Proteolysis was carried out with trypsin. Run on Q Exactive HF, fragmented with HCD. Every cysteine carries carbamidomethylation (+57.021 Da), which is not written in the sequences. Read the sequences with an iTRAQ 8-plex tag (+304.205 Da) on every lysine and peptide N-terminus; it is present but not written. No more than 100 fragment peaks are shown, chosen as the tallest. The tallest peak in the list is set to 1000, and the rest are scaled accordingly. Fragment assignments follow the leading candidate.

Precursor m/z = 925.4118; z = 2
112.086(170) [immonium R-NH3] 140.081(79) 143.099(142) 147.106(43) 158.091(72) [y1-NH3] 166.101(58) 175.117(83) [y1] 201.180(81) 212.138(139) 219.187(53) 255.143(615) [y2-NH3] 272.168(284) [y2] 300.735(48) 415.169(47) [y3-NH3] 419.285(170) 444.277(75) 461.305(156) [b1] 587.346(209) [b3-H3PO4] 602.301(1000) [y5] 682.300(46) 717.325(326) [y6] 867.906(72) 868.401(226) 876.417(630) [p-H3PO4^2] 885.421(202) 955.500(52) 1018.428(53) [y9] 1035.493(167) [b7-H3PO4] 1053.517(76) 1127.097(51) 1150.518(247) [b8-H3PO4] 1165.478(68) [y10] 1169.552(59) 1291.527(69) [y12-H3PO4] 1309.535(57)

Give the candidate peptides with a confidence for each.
{"RGS[+79.9663]FGEDDLGCPR": "99%"}

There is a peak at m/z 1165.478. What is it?
At m/z 1165.478: y10, corresponding to the last 10 residues (FGEDDLGCPR), charge 1+.

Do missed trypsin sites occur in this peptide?
Yes, 1; the enzyme did not cut after R1.

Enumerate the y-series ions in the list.
y1, y2, y5, y6, y9 and y10.

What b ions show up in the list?
b1.